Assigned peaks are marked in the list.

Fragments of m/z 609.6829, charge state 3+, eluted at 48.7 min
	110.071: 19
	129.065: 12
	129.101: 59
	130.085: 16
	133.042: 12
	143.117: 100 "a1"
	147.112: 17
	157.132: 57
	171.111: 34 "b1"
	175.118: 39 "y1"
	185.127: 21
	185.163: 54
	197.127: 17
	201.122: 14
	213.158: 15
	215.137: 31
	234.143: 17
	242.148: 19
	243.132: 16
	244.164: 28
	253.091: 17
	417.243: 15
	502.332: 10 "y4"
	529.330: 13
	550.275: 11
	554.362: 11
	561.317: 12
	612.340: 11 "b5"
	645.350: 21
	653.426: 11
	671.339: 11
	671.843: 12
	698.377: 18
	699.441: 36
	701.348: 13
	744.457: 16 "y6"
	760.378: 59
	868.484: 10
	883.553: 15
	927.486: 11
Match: [+57.0215]-LRVADNTGAKEILTIR (0.25) or LRVAD[+57.0215]NTGAKEILTIR (0.05)
Too few site-determining ions to place the modification firmly.

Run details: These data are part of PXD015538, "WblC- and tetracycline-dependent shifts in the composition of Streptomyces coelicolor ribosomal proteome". The specimen is from Streptomyces coelicolor A3(2). enzyme=trypsin. Fragmentation was carried out by HCD, with Q Exactive as the instrument.